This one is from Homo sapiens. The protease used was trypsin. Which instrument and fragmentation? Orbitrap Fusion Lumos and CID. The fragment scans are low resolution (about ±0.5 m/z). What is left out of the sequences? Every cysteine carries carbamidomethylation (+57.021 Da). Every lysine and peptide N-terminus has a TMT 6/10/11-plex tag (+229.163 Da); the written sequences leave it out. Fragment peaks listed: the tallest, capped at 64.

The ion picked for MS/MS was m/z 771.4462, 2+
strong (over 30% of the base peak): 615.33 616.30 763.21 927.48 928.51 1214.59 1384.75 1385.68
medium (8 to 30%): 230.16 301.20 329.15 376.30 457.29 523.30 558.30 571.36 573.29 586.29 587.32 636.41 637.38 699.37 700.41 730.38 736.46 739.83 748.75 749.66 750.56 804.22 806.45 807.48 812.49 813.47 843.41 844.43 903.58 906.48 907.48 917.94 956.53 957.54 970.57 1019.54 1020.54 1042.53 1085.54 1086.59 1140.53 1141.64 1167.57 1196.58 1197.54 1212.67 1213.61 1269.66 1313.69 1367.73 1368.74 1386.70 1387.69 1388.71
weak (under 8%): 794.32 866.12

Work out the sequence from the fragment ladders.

For the precursor at m/z 771.4462 in charge state 2+, the neutral mass is 1540.878 Da.

y ladder, read from the C-terminal end, beginning with water plus a proton (19.018):
y? 615.33: +596.31 = a gap, left open
y? 730.38: +115.05 = D
y? 843.41: +113.03 = L/I
y? 956.53: +113.12 = L/I
y? 1085.54: +129.01 = E
y? 1213.61: +128.07 = Q
Mass difference, last y ion to MH+: 328.28 = V with the terminal +229.16

The b ions, taken from the N-terminus, build up from a proton (1.007):
b1 329.15: +328.14 = V with the terminal +229.16
b2 457.29: +128.14 = Q
b3 586.29: +129.00 = E
b4 699.37: +113.08 = L/I
b5 812.49: +113.12 = L/I
b6 927.48: +114.99 = D
b8 1140.53: +213.05 = perhaps G + R, or N + V (order unknown)
b10 1367.73: +227.20 = perhaps A + R, or L/I + N, or Q + V (order unknown)
Between the last b ion and the whole peptide (MH+ - H2O): 156.14 = R

Result: VQELLD<gap 213.05><gap 227.20>R, incomplete where a mass is shown. Leu and Ile weigh the same, so both are written L.

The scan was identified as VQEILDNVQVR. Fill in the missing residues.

213.05: NV, 213.111 by calculation
227.20: QV, 227.127 by calculation
Peptide mass: 1540.878 Da (calculated).

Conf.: 99%
Ion assignments: a_1 at 301.20, b_1 at 329.15, b_2 at 457.29, a_3 at 558.30, b_3 at 586.29, y_5 at 615.33, b_4 at 699.37, y_6 at 730.38, prec-17^2+ at 763.21, b_5-18 at 794.32, b_5 at 812.49, y_7 at 843.41, b_6 at 927.48, y_8 at 956.53, y_9 at 1085.54, b_8 at 1140.53, y_10-17 at 1196.58, y_10 at 1213.61, b_10 at 1367.73